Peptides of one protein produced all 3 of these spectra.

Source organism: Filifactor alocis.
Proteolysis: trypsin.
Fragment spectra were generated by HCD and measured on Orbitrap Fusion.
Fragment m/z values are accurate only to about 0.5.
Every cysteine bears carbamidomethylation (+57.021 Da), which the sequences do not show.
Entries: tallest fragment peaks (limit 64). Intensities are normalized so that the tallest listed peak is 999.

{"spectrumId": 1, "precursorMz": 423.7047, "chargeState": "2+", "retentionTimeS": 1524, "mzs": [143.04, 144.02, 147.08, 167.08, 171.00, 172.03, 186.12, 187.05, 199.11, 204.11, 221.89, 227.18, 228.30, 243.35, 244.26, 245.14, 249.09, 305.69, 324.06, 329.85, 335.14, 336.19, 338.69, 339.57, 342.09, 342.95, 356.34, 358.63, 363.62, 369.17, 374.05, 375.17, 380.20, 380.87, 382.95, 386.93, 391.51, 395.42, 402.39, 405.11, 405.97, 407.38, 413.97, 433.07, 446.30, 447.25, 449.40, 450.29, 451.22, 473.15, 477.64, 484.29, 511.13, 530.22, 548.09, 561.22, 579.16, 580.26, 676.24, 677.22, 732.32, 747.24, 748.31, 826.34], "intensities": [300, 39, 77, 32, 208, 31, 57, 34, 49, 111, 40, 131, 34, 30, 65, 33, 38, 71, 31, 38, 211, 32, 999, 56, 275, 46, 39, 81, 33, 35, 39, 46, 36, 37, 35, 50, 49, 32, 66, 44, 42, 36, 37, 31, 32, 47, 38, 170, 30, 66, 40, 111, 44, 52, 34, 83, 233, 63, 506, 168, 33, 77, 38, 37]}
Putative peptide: VAPEDMGK, 99%
Peak assignments: 147.08 y1 +K; 204.11 y2 +G; 335.14 y3 +M; 450.29 y4 +D; 579.16 y5 +E; 676.24 y6 +P; 338.69 y6^2+; 747.24 y7 +A; 171.00 b2 +VA; 186.12 y2-H2O; 561.22 y5-H2O; 143.04 a2; 369.17 a4; 484.29 a5; 451.22 y4 M+1; 580.26 y5 M+1; 677.22 y6 M+1; 748.31 y7 M+1

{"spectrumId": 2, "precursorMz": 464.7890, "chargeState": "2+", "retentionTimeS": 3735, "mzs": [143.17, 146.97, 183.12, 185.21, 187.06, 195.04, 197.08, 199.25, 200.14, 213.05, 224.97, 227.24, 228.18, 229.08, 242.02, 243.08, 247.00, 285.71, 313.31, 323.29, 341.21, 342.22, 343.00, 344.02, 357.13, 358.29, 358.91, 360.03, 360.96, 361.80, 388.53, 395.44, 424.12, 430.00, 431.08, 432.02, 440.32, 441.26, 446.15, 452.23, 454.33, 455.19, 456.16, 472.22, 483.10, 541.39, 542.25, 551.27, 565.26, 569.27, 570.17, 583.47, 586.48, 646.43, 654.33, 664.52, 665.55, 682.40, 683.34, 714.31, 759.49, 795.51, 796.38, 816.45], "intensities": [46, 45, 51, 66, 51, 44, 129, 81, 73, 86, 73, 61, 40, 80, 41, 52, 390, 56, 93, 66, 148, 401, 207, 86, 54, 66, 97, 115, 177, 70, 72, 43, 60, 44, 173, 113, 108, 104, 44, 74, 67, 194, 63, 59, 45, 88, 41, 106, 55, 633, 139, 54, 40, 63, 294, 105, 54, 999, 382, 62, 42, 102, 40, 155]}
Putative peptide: KVIVEIID, 99%
Peak assignments: 247.00 y2 +ID; 360.03 y3 +I; 341.21 b3 +KVI; 440.32 b4 +V; 569.27 b5 +E; 682.40 b6 +I; 795.51 b7 +I; 229.08 y2-H2O; 323.29 b3-H2O; 551.27 b5-H2O; 313.31 a3; 570.17 b5 M+1; 683.34 b6 M+1; 796.38 b7 M+1

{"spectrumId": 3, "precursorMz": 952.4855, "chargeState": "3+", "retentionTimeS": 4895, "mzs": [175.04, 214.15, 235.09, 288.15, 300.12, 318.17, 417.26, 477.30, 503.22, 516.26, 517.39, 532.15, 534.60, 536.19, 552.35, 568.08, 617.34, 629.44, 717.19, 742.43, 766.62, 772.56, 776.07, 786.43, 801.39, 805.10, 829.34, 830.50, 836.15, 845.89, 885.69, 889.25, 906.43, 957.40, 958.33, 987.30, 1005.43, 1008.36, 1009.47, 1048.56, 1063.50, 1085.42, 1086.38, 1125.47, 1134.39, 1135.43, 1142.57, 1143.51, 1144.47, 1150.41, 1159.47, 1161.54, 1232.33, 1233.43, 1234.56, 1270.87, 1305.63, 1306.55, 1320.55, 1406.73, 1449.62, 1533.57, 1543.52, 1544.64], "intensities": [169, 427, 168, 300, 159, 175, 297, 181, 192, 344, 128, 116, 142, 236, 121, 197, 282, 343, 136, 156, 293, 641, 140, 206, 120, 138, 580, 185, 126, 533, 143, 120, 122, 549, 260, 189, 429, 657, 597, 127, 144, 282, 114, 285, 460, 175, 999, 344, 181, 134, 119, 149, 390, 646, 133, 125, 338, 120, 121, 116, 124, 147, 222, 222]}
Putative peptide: SLVDHPEQVEVSETYGQQSIIVELR, 99%
Peak assignments: 175.04 y1 +R; 288.15 y2 +L; 417.26 y3 +E; 516.26 y4 +V; 629.44 y5 +I; 742.43 y6 +I; 829.34 y7 +S; 957.40 y8 +Q; 1085.42 y9 +Q; 1142.57 y10 +G; 1305.63 y11 +Y; 1406.73 y12 +T; 300.12 b3 +SLV; 552.35 b5 +DH; 906.43 b8 +PEQ; 1005.43 b9 +V; 503.22 b9^2+; 1134.39 b10 +E; 568.08 b10^2+; 1233.43 b11 +V; 617.34 b11^2+; 1320.55 b12 +S; 1449.62 b13 +E; 776.07 b14^2+ +T; 1125.47 y10-NH3; 889.25 b8-NH3; 987.30 b9-H2O; 1048.56 b19-H2O^2+; 1161.54 b21-H2O^2+; 885.69 b16^2+ or y23^3+; 517.39 y4 M+1; 830.50 y7 M+1; 958.33 y8 M+1; 1086.38 y9 M+1; 1135.43 b10 M+1; 1143.51 y10 M+1; 1234.56 b11 M+1; 1306.55 y11 M+1

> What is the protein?
RNA-binding protein KhpA (khpA, D6GQ39).

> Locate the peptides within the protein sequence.
SLVDHPEQVEVSETYGQQSIIVELR (11-35), VAPEDMGK (36-43), KVIVEIID (69-76).

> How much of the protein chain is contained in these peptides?
41 of 76 residues covered (54%).